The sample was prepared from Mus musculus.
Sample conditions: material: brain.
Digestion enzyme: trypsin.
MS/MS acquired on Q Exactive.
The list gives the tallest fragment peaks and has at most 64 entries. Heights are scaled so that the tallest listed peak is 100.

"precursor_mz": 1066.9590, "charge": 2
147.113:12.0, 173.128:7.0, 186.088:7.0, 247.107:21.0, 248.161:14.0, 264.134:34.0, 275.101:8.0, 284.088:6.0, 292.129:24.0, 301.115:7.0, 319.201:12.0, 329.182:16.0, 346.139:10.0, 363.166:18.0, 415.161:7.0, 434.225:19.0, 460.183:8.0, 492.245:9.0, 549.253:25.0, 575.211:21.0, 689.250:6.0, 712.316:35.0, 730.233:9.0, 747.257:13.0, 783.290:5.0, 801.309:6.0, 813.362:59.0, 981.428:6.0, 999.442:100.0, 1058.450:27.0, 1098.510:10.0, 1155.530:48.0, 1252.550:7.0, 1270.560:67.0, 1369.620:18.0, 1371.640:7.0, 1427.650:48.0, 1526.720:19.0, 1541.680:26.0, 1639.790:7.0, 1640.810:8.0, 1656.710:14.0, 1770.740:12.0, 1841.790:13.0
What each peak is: 147.113 (y1) | 186.088 (int AN) | 248.161 (y2) | 264.134 (a2) | 275.101 (b2-NH3) | 292.129 (b2) | 301.115 (int AND) | 319.201 (y3) | 346.139 (b3-NH3) | 363.166 (b3) | 434.225 (y4) | 460.183 (b4-NH3) | 549.253 (y5) | 575.211 (b5-NH3) | 689.250 (b6-H2O) | 712.316 (y6) | 747.257 (b7-NH3) | 813.362 (y7) | 981.428 (y8-H2O) | 999.442 (y8) | 1058.450 (precursor-NH3²⁺) | 1098.510 (y9) | 1155.530 (y10) | 1252.550 (y11-H2O) | 1270.560 (y11) | 1369.620 (y12) | 1541.680 (y14) | 1656.710 (y15) | 1770.740 (y16) | 1841.790 (y17)
Candidates, best first:
1) QYANDN[+0.9840]GVDGVWTYDDATK (85%)
2) other (15%)
Modified residues: deamidation on N6
Elemental formula: C92H129N23O36
Precursor mass error: +3.0 ppm
Share of listed intensity explained: 80%
Cleavages seen: 16 of 18
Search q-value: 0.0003
Organism: Streptococcus sp.
Neutral mass: 2131.903 Da
Residues whose order the peaks leave open: Q1-Y2, N6-G7